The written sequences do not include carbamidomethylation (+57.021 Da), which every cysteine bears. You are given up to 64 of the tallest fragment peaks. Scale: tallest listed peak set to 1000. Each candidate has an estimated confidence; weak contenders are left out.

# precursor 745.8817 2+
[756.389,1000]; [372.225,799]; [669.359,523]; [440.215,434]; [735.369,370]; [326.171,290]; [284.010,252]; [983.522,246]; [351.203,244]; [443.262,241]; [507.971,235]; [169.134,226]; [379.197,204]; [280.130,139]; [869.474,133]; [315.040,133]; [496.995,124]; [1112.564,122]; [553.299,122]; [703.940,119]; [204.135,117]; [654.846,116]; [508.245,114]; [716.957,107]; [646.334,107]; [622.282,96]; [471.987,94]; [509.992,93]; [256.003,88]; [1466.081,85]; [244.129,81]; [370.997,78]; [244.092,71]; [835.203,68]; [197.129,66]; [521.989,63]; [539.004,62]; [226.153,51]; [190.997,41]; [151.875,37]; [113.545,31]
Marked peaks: 169.134 [PV-CO internal]; 197.129 [PV internal]; 204.135 [y2+]; 244.092 [EN internal]; 280.130 [b3+]; 326.171 [PVE internal]; 351.203 [a4+]; 372.225 [y4+]; 379.197 [b4+]; 440.215 [PVEN internal]; 443.262 [y5+]; 508.245 [b5+]; 553.299 [PVENI internal]; 622.282 [b6+]; 646.334 [y13-NH3++]; 654.846 [y13++]; 669.359 [y7+]; 735.369 [b7+]; 756.389 [y8+]; 869.474 [y9+]; 983.522 [y10+]; 1112.564 [y11+]
Interpretation: (-17.03)-QAPVENISPEAPAGK
Estimated confidence: confident
Precursor mass error: +5.1 ppm
Protein match: Uncharacterized protein C19orf44 (C19orf44, Q9H6X5)
Location: 178-192
Observed mass: 1489.749 Da

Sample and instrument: The sample derives from Homo sapiens. Protease: trypsin. The technique used to fragment the peptides was HCD.